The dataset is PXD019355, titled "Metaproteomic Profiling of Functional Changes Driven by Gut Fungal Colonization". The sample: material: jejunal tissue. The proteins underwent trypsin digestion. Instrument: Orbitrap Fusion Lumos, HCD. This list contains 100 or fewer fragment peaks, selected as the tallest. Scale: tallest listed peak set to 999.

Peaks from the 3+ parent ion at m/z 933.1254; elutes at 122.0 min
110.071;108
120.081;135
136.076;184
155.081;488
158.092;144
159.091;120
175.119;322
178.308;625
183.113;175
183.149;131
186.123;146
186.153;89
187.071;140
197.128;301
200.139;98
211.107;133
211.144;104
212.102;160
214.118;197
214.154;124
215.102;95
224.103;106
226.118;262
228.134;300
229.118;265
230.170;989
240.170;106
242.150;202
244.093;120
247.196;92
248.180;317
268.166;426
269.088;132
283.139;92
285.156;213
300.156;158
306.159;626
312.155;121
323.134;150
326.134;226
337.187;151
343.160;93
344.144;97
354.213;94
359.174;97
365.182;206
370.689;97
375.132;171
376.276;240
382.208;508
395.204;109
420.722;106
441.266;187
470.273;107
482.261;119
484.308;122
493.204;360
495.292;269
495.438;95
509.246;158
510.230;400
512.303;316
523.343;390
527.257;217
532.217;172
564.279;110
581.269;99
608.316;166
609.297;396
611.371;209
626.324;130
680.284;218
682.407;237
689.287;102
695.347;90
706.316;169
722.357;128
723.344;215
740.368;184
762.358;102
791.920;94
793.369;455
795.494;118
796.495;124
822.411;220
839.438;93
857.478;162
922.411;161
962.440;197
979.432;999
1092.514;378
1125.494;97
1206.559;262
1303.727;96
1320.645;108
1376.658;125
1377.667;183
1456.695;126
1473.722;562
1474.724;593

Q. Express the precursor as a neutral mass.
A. Computed: 2796.354 Da. Method: (m/z − 1.00728) × 3.

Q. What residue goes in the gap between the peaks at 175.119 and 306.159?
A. The interval measures 131.040 and matches methionine (M), residue mass 131.040.

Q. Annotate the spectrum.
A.
mz,ion
158.092,y1-NH3
175.119,y1
214.154,a2
226.118,internal-APG
242.150,b2
268.166,internal-PGL
285.156,internal-LGN
300.156,internal-LGE
306.159,y2
326.134,internal-EVD-H2O
343.160,internal-NVE
344.144,internal-EVD
359.174,internal-IMN
375.132,internal-MNE
382.208,internal-PGLN
395.204,b4-H2O
495.292,internal-PGLNL
509.246,b5-H2O
510.230,b5-NH3
527.257,b5
532.217,y4-NH3
608.316,b6-H2O
609.297,b6-NH3
626.324,b6
680.284,y5
722.357,b7-H2O
723.344,b7-NH3
740.368,b7
793.369,y6
822.411,b8-NH3
839.438,b8
922.411,y7
979.432,y8
1092.514,y9
1206.559,y10
1376.658,y12
1377.667,y12 isotope
1456.695,y13-NH3
1473.722,y13
1474.724,y13 isotope

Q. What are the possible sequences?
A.
* QLGNNVNVEVDAAPGLNLGEIMNEMR - 0.99